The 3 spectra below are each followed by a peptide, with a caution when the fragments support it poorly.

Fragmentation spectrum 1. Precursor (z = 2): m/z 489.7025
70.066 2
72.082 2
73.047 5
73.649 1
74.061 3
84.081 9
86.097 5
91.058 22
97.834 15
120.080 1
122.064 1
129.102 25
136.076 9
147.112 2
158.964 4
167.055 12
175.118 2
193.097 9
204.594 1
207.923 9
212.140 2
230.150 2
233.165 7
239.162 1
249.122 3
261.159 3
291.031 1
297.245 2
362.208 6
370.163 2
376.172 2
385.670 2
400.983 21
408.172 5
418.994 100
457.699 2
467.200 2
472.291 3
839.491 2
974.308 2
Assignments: -
Suggested sequence: no reliable match

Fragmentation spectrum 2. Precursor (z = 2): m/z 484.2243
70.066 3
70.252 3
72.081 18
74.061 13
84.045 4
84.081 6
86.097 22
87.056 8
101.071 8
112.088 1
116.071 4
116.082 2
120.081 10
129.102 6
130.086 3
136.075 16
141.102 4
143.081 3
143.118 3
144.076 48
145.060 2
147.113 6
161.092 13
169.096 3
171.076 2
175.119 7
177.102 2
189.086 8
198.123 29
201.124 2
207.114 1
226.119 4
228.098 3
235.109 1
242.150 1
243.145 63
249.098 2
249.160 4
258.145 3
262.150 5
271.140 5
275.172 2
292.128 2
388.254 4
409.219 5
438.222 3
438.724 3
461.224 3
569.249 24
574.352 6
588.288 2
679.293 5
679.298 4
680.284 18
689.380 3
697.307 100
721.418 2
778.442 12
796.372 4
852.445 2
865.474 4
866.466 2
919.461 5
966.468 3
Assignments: -
Suggested sequence: no confident match

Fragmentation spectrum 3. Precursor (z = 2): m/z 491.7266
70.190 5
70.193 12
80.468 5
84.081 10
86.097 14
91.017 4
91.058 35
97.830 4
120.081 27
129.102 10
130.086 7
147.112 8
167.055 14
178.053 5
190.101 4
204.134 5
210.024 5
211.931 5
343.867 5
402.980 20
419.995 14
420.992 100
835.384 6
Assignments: -
Suggested sequence: no reliable match

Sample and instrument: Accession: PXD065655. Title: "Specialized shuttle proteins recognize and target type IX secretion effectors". Sample: Flavobacterium johnsoniae. Digestion: trypsin. What were the spectra measured on? Q Exactive Plus. Fragment peaks have been charge-reduced to 1+ wherever their charge could be determined.